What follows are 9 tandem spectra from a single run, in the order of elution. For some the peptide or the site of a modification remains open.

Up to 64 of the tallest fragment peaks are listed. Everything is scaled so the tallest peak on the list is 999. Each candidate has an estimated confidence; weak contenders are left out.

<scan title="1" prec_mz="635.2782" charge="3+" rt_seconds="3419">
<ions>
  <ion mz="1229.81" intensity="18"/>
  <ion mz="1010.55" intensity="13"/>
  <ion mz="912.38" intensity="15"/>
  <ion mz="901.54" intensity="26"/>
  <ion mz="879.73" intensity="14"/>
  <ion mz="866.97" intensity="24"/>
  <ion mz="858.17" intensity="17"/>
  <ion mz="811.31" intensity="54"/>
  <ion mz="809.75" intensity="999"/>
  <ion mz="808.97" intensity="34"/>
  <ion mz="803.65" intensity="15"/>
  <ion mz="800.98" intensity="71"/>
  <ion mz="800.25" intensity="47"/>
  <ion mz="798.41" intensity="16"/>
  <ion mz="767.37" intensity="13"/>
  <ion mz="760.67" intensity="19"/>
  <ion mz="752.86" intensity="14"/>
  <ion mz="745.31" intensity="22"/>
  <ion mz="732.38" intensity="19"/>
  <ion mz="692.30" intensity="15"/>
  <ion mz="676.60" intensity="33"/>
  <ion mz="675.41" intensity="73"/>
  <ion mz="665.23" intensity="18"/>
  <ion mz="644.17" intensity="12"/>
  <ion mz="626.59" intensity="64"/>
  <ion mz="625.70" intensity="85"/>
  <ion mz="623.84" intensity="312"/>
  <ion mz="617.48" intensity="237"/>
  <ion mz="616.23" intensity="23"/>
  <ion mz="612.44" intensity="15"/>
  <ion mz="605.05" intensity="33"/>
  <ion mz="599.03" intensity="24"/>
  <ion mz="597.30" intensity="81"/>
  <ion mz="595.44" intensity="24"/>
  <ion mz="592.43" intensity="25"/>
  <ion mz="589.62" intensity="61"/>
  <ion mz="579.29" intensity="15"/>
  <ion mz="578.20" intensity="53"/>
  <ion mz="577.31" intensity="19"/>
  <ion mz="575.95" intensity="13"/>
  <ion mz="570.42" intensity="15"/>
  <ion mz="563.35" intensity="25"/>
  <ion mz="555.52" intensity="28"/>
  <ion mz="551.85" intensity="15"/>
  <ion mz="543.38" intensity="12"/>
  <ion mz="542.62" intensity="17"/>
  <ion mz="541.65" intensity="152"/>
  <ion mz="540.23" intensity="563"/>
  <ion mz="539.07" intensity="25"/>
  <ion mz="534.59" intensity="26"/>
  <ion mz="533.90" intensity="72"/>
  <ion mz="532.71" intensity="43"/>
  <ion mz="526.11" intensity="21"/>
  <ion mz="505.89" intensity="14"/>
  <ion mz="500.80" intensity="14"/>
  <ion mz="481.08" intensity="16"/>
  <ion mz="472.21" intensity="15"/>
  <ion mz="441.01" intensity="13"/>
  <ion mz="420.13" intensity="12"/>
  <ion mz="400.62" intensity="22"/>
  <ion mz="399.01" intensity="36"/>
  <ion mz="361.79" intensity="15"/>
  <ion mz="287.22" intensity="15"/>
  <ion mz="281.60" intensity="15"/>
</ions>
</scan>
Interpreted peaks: 809.75 = y(16)^2+; 540.23 = y(16)^3+; 617.48 = y(12)^2+; 597.30 = y(18)^3+; 675.41 = y(13)^2+; 589.62 = y(11)^2+; 578.20 = y(17)^3+; 532.71 = y(10)^2+
Match: DGNPGNDGP(ox)P(ox)GRDGQPGHK
How sure: very low
Runners-up: DGNPGNDGPP(ox)GRDGQP(ox)GHK - very low; DGNPGNDGP(ox)PGRDGQP(ox)GHK - very low

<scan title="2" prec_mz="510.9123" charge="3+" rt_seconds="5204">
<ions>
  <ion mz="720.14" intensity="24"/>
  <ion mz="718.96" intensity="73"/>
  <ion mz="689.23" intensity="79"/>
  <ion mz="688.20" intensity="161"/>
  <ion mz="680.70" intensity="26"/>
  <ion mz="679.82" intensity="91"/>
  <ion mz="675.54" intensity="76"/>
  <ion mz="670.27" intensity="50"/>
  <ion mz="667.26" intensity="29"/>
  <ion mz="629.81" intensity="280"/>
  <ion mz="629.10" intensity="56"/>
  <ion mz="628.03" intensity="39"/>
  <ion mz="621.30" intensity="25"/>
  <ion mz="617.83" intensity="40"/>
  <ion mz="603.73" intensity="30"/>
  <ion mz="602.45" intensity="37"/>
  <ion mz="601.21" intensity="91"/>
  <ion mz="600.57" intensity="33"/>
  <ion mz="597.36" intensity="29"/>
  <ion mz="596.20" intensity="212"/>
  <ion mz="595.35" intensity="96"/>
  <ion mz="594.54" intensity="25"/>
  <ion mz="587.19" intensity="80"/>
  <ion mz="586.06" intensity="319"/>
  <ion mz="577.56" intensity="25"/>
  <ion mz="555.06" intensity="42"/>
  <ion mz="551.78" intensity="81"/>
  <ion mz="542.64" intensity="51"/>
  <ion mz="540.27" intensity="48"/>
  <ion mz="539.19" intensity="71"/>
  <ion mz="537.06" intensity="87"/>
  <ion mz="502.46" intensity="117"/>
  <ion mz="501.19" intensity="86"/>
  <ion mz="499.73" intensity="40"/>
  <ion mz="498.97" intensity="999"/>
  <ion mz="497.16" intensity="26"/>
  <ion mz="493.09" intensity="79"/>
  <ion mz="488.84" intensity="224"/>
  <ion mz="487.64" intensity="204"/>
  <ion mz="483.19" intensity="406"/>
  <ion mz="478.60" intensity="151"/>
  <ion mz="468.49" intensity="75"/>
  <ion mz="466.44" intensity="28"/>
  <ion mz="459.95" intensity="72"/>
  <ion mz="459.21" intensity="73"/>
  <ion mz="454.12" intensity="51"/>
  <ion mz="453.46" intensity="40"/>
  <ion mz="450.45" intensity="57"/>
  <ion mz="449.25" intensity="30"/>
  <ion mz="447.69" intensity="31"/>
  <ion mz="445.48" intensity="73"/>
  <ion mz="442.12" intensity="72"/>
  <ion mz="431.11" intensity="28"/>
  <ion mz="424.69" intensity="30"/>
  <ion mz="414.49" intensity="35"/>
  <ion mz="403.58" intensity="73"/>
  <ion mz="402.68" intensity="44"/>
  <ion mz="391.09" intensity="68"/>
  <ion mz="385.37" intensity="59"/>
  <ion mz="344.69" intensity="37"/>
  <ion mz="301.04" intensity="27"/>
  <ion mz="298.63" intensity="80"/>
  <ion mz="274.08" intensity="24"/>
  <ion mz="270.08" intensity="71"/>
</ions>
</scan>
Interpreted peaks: no ion series assigned
Match: unassigned

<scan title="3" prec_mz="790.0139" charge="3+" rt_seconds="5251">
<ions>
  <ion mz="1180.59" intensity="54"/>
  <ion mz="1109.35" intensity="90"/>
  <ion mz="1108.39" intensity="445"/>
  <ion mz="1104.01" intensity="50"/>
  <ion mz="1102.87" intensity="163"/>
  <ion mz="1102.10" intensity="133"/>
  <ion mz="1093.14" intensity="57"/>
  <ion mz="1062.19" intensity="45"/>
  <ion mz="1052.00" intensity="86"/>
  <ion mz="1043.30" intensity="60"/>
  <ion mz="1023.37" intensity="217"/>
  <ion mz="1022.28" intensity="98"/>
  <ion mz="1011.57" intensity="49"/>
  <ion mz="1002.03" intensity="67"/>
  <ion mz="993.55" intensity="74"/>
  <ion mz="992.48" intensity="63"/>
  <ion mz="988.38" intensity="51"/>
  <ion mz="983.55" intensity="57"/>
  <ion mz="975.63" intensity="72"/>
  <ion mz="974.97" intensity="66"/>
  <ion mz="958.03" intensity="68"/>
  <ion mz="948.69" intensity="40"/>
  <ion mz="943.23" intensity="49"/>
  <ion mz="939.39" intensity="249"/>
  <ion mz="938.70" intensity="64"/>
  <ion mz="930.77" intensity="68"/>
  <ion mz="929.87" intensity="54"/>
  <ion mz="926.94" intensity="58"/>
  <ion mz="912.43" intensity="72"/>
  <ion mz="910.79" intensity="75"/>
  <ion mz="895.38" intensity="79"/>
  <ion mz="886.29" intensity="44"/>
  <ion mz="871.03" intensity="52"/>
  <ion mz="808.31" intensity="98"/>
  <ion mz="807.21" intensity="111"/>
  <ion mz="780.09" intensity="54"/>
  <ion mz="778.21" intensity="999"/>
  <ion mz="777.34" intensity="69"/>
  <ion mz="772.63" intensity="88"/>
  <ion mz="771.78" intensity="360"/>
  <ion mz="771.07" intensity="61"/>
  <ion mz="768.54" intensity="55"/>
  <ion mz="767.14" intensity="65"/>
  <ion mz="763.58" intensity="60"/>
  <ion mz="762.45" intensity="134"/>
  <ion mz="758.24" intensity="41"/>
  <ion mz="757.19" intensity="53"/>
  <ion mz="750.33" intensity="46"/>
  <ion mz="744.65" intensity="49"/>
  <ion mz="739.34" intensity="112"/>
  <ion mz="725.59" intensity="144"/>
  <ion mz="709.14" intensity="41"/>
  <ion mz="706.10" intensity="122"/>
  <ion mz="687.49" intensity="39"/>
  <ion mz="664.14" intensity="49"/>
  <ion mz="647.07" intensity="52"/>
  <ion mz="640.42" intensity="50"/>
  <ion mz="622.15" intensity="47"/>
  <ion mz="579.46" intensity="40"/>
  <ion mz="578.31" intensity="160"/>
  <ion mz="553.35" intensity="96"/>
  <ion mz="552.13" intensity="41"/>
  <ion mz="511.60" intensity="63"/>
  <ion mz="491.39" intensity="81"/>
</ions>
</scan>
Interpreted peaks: 771.78 = b(17)-18^2+; 939.39 = b(11); 578.31 = y(6); 1102.10 = b(24)-18^2+; 739.34 = a(9); 807.21 = y(8); 1022.28 = y(10); 491.39 = y(5); 767.14 = b(9); 992.48 = y(21)^2+; 552.13 = b(6); 579.46 = y(6) 13C
Match: APNTPASGAN(deam)GDGSM(ox)SQTQSGSTVK selected as M+1
How sure: moderate
Runners-up: -

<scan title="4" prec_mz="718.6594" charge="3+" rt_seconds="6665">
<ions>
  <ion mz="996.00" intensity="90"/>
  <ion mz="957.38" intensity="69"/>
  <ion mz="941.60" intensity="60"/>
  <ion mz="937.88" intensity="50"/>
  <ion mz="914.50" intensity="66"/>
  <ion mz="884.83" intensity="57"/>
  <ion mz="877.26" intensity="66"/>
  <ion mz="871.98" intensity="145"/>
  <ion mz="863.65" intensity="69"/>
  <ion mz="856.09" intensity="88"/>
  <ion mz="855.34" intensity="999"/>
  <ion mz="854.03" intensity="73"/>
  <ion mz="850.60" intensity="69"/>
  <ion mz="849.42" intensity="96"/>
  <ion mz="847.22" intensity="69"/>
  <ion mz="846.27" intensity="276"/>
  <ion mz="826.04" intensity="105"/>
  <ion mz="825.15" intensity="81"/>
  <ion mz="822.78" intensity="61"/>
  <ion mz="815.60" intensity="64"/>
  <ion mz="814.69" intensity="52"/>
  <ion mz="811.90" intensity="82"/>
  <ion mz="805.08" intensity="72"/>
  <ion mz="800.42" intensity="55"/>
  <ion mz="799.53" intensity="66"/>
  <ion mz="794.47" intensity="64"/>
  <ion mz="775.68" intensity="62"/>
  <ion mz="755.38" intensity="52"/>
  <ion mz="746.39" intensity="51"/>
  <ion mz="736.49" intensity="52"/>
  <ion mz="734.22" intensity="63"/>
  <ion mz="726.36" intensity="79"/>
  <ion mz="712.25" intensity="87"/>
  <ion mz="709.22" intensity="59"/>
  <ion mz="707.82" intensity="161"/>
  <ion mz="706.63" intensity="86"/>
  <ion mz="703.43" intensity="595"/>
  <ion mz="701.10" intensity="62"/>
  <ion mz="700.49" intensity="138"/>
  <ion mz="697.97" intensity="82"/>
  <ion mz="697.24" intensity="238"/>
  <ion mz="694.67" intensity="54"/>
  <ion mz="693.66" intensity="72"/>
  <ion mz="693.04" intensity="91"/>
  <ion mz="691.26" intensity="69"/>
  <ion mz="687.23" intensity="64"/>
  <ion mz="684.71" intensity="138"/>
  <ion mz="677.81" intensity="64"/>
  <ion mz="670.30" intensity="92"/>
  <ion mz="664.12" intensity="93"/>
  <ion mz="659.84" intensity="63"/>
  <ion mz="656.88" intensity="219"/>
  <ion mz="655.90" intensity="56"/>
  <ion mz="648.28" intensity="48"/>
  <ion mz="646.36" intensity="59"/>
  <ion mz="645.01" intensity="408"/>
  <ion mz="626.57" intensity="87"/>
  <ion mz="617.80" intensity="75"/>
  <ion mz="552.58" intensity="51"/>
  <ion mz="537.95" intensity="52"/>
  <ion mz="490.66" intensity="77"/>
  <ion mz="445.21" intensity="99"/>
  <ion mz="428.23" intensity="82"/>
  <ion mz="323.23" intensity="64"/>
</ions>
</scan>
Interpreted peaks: 855.34 = y(19)^2+; 645.01 = y(7); 445.21 = b(5); 849.42 = y(9); 712.25 = b(8); 811.90 = b(18)^2+; 428.23 = b(5)-17; 825.15 = b(9)
Match: GSDGQP(ox)GPP(ox)GPPGTAGFP(ox)GSP(ox)GAK
How sure: very low
Runners-up: GSDGQP(ox)GPPGPP(ox)GTAGFP(ox)GSP(ox)GAK - very low

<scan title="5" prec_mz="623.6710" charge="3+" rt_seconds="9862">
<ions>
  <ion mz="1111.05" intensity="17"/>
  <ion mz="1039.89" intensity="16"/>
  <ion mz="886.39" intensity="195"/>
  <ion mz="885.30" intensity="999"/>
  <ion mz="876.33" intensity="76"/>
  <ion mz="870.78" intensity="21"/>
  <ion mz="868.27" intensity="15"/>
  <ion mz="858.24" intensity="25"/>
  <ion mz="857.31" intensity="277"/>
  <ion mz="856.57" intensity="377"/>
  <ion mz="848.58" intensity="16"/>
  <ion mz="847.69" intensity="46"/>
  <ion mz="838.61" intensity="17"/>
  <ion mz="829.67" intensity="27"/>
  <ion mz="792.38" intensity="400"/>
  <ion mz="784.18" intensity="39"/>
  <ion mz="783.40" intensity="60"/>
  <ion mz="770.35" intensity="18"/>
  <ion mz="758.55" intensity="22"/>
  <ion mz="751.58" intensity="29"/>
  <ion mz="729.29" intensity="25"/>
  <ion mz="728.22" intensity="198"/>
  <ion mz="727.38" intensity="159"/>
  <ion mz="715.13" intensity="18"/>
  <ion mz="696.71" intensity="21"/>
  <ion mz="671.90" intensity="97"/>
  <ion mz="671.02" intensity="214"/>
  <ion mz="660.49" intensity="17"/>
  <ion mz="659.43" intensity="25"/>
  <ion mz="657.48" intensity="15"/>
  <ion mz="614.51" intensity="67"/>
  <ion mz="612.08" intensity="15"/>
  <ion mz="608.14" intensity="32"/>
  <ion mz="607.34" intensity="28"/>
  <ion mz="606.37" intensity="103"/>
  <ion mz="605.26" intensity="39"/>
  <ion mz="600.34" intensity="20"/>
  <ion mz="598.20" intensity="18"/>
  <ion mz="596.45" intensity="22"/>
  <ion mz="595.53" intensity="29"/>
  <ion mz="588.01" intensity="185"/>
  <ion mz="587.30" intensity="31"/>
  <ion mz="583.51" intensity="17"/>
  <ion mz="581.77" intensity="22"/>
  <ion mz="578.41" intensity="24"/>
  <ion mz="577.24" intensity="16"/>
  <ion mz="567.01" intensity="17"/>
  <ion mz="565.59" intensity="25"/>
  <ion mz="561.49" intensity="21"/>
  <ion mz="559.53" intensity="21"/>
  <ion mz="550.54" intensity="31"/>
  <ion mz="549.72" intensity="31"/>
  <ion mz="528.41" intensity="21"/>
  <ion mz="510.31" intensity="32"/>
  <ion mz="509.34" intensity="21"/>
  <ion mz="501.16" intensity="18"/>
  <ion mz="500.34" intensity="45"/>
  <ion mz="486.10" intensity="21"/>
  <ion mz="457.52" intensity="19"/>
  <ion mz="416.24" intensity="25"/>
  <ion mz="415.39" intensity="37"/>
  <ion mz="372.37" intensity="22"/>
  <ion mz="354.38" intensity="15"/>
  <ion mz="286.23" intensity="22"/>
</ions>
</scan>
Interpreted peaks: 885.30 = y(17)^2+; 792.38 = y(15)^2+; 856.57 = y(16)^2+; 671.02 = y(13)^2+; 727.38 = y(14)^2+; 606.37 = y(12)^2+; 510.31 = b(5)-18; 549.72 = y(11)^2+; 659.43 = y(6); 372.37 = y(3); 286.23 = b(3); 758.55 = y(7)
Match: VGEEIEIVGIAVDGDKPK selected as M+1
How sure: very high
Runners-up: -
Share of listed intensity explained: 52%
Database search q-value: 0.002
Order taken from the database: V8-A11, D13-D15, K16-K18

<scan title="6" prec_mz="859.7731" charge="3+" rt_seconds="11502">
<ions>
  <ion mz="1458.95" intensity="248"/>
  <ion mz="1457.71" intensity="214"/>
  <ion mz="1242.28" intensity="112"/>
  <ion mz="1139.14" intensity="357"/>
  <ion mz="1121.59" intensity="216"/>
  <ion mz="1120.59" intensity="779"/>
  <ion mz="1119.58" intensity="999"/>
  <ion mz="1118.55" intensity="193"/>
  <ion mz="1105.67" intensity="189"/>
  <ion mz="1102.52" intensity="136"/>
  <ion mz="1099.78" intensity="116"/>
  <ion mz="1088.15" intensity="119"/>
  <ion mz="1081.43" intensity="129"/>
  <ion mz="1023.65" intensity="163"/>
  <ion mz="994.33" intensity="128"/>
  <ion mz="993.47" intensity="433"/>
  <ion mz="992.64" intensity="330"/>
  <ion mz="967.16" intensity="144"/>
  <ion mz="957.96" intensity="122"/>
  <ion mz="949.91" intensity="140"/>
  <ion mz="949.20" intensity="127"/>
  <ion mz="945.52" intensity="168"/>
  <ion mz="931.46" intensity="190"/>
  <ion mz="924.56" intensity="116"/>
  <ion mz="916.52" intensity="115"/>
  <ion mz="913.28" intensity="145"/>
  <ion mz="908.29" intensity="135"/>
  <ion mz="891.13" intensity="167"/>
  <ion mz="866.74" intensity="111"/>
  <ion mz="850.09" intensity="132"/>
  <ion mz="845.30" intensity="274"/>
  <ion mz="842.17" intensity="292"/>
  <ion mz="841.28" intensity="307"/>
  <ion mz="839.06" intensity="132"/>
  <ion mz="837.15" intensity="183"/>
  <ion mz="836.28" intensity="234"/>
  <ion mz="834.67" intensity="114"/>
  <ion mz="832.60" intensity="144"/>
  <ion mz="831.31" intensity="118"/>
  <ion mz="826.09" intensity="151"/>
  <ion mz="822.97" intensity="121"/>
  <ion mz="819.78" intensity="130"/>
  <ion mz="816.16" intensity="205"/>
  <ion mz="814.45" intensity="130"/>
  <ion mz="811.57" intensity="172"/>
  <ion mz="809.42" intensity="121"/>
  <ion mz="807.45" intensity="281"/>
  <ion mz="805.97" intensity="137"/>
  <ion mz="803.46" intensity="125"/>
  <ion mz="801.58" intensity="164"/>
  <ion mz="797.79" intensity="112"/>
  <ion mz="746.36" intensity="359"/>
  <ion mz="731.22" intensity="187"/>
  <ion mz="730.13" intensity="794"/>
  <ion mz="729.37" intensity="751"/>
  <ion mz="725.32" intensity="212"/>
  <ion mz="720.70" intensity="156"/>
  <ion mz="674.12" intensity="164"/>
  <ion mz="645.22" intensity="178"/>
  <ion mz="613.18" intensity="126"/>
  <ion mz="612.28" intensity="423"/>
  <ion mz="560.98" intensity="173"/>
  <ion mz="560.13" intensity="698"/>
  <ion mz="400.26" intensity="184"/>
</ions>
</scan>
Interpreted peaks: 1119.58 = y(11); 1120.59 = y(11) 13C; 729.37 = b(13)^2+; 746.36 = y(8); 845.30 = y(16)^2+; 1457.71 = b(13); 645.22 = y(7); 674.12 = y(13)^2+
Match: IELSSTQQTEINLPYITADASGPK selected as M+1
How sure: high
Runners-up: -
Share of listed intensity explained: 25%
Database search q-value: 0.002
Order taken from the database: I1-Q8, T9-I11, N12-L13, P14-I16, A18-K24

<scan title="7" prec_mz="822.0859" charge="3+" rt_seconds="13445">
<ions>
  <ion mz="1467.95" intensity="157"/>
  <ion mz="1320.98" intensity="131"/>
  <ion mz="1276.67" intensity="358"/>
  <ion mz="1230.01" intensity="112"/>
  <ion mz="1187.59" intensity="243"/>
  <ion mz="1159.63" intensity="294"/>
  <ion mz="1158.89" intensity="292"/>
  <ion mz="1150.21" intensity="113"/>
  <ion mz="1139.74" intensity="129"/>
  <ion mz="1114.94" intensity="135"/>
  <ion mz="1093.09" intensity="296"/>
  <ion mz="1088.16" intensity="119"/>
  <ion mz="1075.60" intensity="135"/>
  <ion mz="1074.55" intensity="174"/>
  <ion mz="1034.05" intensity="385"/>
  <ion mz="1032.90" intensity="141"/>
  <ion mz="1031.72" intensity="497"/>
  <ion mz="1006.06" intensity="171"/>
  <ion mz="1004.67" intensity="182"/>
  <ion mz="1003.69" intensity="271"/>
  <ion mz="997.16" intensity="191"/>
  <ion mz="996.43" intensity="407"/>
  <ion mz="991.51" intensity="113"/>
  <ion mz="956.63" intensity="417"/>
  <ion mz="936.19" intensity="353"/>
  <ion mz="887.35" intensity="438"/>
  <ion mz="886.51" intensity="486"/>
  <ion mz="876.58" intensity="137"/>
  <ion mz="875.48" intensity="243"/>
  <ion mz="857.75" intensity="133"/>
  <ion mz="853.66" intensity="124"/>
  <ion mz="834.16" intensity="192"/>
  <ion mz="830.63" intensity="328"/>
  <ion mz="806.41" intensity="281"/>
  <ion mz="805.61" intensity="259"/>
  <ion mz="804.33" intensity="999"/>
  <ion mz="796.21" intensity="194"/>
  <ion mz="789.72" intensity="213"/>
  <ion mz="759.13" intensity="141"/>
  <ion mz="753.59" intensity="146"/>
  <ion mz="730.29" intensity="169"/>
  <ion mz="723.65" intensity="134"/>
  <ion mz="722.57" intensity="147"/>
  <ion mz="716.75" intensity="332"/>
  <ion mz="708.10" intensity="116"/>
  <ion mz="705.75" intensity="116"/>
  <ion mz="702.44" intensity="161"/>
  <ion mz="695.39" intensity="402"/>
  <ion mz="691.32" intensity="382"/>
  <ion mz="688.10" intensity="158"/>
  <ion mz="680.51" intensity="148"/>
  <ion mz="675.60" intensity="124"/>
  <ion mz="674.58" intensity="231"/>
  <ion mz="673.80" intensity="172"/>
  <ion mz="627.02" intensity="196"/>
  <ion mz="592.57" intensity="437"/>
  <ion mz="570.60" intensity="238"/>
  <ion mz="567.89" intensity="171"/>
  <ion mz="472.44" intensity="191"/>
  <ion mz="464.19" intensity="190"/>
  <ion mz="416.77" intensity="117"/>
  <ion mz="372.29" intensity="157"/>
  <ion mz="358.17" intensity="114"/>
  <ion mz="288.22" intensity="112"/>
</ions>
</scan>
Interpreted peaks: 804.33 = y(7); 1031.72 = y(21)^2+; 886.51 = b(19)^2+; 592.57 = y(5); 996.43 = y(20)^2+; 691.32 = y(6); 936.19 = b(20)^2+; 1093.09 = b(23)^2+; 1158.89 = b(24)^2+; 1003.69 = y(9); 875.48 = y(8); 1187.59 = y(11); 464.19 = y(4); 1004.67 = y(9) 13C; 1074.55 = y(10); 730.29 = b(16)^2+ or y(14)^2+; 876.58 = y(8) 13C; 1088.16 = y(22)^2+; 288.22 = b(3)
Match: TADIAGDGTTTATVLAQAIVQEGMK selected as M+2
How sure: very high
Runners-up: -
Share of listed intensity explained: 40%
Order taken from the database: T1-D3, G6-V14, E22-G23

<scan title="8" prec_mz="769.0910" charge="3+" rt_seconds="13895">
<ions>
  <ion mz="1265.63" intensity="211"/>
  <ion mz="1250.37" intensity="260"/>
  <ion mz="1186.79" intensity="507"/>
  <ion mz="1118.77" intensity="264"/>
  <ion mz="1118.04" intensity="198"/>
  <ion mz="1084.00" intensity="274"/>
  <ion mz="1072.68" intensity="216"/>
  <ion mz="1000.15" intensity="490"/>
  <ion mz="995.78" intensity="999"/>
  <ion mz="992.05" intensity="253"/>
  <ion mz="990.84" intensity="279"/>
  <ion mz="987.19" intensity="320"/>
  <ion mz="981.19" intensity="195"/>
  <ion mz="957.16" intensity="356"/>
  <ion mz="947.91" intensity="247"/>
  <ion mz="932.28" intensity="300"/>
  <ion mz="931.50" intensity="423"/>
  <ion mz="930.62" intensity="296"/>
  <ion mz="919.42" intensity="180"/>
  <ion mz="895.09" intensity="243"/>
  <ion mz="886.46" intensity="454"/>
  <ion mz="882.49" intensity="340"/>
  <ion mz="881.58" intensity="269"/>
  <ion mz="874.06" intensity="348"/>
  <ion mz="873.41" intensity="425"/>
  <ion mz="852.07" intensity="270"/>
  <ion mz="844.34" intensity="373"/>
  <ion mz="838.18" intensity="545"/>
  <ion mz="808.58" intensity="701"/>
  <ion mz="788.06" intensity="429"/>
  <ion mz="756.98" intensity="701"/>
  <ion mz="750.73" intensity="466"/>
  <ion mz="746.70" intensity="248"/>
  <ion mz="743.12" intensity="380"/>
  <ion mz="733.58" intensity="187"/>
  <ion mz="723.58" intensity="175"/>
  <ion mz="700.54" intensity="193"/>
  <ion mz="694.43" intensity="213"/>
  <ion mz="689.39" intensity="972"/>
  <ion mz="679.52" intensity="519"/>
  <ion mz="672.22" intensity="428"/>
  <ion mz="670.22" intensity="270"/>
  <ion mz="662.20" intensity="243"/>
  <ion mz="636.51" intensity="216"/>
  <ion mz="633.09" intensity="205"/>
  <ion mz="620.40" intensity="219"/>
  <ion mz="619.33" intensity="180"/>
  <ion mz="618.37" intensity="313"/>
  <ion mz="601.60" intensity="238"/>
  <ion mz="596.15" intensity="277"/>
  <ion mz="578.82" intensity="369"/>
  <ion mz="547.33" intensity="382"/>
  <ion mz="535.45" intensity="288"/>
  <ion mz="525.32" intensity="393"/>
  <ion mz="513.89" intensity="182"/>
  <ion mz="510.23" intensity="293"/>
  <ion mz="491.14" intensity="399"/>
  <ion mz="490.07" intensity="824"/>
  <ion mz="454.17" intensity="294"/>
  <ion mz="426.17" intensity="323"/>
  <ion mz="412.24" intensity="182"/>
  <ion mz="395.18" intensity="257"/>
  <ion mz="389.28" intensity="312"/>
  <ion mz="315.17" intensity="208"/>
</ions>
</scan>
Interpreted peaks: 689.39 = y(6); 808.58 = b(15)^2+; 1000.15 = b(19)-18^2+; 873.41 = b(8); 525.32 = b(5); 844.34 = b(16)^2+; 426.17 = b(4); 618.37 = y(5); 389.28 = y(3); 930.62 = y(8); 881.58 = y(16)-18^2+
Match: AIIQVANYLEATSQLAQTTLR selected as M+1
How sure: very high
Runners-up: -
Share of listed intensity explained: 22%
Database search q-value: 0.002
Order taken from the database: A1-Q4, A6-Y8, L9-S13, Q14-L15, Q17-T18, T19-R21

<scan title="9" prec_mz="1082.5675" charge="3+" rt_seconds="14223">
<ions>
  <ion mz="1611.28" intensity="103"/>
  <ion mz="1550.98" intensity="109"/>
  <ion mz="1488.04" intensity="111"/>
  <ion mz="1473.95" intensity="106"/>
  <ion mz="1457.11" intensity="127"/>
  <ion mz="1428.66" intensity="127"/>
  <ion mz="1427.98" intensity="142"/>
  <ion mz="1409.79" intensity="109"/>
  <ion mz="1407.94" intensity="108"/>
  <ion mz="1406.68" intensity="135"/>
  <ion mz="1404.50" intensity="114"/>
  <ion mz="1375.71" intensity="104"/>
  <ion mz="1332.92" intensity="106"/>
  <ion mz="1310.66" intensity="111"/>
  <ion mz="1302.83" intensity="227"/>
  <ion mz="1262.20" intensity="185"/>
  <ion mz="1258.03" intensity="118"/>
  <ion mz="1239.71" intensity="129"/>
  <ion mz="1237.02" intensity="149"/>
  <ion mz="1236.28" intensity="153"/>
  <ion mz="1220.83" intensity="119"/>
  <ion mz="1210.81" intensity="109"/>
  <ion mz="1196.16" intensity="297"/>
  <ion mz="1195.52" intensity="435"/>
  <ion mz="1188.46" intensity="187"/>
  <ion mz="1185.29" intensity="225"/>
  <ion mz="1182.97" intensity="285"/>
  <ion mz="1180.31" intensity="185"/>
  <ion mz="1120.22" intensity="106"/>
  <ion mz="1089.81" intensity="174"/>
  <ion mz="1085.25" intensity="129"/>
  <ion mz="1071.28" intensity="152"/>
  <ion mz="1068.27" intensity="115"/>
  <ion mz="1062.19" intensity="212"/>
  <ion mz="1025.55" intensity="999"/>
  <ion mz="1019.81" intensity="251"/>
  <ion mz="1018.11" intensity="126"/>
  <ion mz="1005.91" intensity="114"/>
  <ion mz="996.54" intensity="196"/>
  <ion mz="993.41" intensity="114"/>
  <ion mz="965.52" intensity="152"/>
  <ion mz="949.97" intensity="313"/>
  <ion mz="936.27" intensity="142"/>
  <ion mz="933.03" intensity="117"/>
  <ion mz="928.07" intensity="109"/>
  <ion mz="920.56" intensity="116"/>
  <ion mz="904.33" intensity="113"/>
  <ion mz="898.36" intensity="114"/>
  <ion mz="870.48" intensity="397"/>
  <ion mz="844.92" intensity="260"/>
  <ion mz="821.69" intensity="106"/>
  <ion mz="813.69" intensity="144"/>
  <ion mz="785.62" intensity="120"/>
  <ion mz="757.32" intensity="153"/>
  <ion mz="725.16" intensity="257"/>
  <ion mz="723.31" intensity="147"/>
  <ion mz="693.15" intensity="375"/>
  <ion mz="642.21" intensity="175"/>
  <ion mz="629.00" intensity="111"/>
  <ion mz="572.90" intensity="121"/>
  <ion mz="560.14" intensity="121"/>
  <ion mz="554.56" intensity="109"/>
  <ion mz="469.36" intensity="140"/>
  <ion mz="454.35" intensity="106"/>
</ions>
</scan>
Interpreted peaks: 870.48 = y(9); 693.15 = y(15)^2+; 1302.83 = b(28)^2+ or y(28)-18^2+; 1188.46 = b(25)^2+; 1236.28 = b(27)-18^2+; 965.52 = y(10)-18 or b(20)-18^2+; 1018.11 = b(21)^2+; 785.62 = y(17)^2+; 1550.98 = y(32)^2+; 1210.81 = y(13); 1407.94 = b(30)^2+; 1375.71 = b(14)-17
Match: SGTLTYEAVGQLTALGLGQSSAVGIGGDPINGLK selected as M+1
How sure: very low
Runners-up: SGTLTYEAVGQLTALGLGQ(deam)SSAVGIGGDPINGLK - very low

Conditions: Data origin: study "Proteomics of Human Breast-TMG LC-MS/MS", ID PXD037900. The study characterises the proteome of decellularized normal human breast tissue extracellular matrix and the tissue matrix gel hydrogel derived from it, to check that the hydrogel preserves native matrix proteins, especially collagens. Breast tissue from two mastectomy patients was decellularized, freeze-dried and analysed by LC-MS/MS. These runs cover the decellularized matrix samples. Sample conditions: organism: Homo sapiens; material: decellularized breast tissue extracellular matrix; method: nanoLC-MS/MS, LTQ-Orbitrap Elite. The protein sample was treated with trypsin for digestion. The peptide ions were fragmented by CID. The fragment scans are low resolution (about ±0.5 m/z).